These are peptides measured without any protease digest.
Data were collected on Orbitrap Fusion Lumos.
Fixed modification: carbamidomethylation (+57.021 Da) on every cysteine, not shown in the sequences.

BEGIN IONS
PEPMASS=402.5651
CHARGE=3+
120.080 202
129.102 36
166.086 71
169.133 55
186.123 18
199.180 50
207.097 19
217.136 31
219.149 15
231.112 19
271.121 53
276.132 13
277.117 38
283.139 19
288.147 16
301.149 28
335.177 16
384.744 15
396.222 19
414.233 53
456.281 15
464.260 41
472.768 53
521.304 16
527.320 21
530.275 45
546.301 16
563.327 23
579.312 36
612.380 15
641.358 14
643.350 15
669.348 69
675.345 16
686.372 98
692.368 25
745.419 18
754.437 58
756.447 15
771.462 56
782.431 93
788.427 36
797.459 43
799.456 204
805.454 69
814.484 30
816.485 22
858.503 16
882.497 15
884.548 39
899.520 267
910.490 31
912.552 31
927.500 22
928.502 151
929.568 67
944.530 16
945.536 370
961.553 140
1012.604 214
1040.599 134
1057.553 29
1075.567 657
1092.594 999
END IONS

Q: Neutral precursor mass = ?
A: From (m/z − 1.00728) × 3 we get 1204.673 Da.

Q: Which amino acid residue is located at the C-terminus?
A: The residue is phenylalanine (F).

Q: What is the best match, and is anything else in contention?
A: LMRIERLQF
ID confidence: firm, 99%
Alternatives: none

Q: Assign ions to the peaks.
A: imm(F) (120.080) | y1 (166.086) | a2 (217.136) | y2-H2O (276.132) | y2-NH3 (277.117) | internal-MR (288.147) | y7-NH3++ (472.768) | internal-MRIE (530.275) | y4-NH3 (546.301) | y4 (563.327) | y5-NH3 (675.345) | y5 (692.368) | a6 (771.462) | b6-NH3 (782.431) | y6-NH3 (788.427) | b6 (799.456) | y6 (805.454) | y7-NH3 (944.530) | y7 (961.553) | a8 (1012.604) | b8 (1040.599) | y8-NH3 (1075.567) | y8 (1092.594)